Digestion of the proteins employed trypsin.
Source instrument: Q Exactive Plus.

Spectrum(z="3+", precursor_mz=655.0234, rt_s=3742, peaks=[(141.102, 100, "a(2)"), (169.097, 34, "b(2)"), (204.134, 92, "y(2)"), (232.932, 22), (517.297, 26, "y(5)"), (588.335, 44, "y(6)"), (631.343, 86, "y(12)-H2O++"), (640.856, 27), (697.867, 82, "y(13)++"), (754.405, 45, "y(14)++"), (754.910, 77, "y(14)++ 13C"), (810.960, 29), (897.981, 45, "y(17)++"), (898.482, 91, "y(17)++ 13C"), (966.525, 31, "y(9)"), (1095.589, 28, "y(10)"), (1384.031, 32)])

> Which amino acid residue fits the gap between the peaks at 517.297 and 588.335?
Gap of 71.038 observed, consistent with residue mass 71.037 for alanine (A).

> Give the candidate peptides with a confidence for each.
#1 APSSLLDALEQHLAALEGK - secure